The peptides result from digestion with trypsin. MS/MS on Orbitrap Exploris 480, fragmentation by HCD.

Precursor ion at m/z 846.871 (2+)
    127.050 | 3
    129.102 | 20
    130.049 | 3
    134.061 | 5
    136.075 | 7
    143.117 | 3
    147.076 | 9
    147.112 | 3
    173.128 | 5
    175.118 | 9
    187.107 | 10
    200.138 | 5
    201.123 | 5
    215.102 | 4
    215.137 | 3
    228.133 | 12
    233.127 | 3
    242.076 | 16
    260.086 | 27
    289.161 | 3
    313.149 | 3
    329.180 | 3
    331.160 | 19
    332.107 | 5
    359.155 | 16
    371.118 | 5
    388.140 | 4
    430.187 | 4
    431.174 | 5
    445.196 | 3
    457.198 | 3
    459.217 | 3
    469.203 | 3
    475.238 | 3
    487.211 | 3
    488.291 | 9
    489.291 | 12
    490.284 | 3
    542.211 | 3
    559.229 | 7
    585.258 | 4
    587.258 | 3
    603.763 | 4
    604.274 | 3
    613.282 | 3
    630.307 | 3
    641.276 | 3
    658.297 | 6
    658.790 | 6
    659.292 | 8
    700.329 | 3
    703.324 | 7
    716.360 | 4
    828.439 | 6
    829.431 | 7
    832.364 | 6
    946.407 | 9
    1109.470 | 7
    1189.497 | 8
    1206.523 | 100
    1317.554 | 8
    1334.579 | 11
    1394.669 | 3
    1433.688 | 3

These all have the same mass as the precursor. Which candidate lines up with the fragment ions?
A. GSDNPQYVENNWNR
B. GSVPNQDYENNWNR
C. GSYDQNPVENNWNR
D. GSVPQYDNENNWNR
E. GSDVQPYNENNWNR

E = GSDVQPYNENNWNR. Tally of matched b and y ions: 6 for A, 5 for B, 5 for C, 6 for D and 13 for E.

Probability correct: 99%
Assigned peaks:
- b2-18, 127.050
- immonium Y, 136.075
- y1, 175.118
- internal-DV-28, 187.107
- internal-VQ-28, 200.138
- internal-DV, 215.102
- internal-VQ, 228.133
- b3-18, 242.076
- b3, 260.086
- y2, 289.161
- a4, 331.160
- b4, 359.155
- a5, 459.217
- b5-18, 469.203
- y3, 475.238
- b5, 487.211
- y9^2, 603.763
- y10-18^2, 658.790
- y10-18^2+i, 659.292
- y5, 703.324
- y6, 832.364
- y7, 946.407
- y8, 1109.470
- y9-17, 1189.497
- y9, 1206.523
- y10-17, 1317.554
- y10, 1334.579